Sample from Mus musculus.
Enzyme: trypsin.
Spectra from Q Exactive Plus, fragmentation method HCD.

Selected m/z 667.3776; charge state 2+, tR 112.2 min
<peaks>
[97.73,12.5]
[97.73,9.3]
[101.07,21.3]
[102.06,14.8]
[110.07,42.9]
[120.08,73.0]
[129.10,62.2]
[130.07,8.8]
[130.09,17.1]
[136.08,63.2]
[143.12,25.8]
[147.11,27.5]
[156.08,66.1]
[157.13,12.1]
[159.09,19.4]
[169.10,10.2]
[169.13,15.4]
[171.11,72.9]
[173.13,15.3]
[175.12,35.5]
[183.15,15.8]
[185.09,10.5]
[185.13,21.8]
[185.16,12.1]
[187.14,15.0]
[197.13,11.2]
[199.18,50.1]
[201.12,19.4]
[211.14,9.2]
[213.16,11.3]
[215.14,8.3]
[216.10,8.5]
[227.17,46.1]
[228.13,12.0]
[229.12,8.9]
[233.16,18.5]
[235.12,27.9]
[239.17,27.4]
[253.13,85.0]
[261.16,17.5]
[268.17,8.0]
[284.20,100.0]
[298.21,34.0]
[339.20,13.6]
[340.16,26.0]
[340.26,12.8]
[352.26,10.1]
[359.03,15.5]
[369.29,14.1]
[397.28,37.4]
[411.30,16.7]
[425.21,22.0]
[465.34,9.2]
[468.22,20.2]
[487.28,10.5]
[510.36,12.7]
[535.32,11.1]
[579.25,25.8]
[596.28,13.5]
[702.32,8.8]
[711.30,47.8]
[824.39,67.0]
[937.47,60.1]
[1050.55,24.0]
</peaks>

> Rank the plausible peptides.
VALLLLDQGASPH 0.99

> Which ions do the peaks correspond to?
284.20 b3, 253.13 y2, 171.11 b2, 824.39 y8, 156.08 y1, 937.47 y9, 199.18 int(LL-28), 711.30 y7, 227.17 int(LL), 110.07 immonium H, 397.28 b4, 298.21 int(ALL), 235.12 y2-18, 340.16 y3, 579.25 y6-17, 143.12 a2, 1050.55 y10, 185.13 int(AL), 101.07 immonium Q, 468.22 y5, 201.12 int(LD-28), 411.30 int(ALLL), 369.29 a4, 596.28 y6, 340.26 int(LLL), 510.36 b5, 157.13 int(AL-28), 185.09 int(SP), 229.12 int(LD), 216.10 int(GAS)

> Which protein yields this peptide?
Ankyrin-3 (Ank3, G5E8K5), residues 596 to 608.